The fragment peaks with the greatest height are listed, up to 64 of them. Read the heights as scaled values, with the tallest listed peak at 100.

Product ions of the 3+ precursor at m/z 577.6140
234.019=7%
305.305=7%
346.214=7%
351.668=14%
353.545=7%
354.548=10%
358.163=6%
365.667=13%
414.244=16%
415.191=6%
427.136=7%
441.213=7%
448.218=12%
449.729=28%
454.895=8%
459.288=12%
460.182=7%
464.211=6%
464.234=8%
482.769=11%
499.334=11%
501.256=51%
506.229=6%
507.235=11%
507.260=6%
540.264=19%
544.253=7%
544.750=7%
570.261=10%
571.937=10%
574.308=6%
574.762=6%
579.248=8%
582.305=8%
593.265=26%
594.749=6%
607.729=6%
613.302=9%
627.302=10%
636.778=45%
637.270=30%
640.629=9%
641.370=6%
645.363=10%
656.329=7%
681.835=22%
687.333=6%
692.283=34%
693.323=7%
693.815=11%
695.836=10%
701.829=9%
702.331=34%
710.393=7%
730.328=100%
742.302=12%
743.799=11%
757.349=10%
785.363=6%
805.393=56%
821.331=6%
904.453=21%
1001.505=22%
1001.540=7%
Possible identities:
1. [+57.0215]-RYESHPVC[+57.0215]ADLQAK (0.65)
2. RYE[+57.0215]SHPVC[+57.0215]ADLQAK (0.05)
3. something unlisted (0.30)
Positional isomers that this scan does not fully resolve.
Peak annotations (first sequence):
- y(3), 346.214
- b(5)^2+, 365.667
- y(4), 459.288
- int C[+57.0215]ADL, 460.182
- y(9)^2+, 501.256
- b(3), 506.229
- b(9)-18^2+, 570.261
- precursor-17^3+, 571.937
- y(5), 574.308
- b(4), 593.265
- y(11)^2+, 613.302
- b(10)^2+, 636.778
- y(6), 645.363
- b(11)^2+, 693.323
- a(5), 702.331
- b(5), 730.328
- b(12)^2+, 757.349
- y(7), 805.393
- y(8), 904.453
- y(9), 1001.505

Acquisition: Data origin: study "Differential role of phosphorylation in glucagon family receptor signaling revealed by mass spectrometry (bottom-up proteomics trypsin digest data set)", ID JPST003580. Biological source: Homo sapiens. The sample: strain: FreeStyle 293-F; material: cells; treatment: biotinylated GCGR agonist; dose: 1 µM; time: 10 min. Peptides were produced with trypsin as the protease.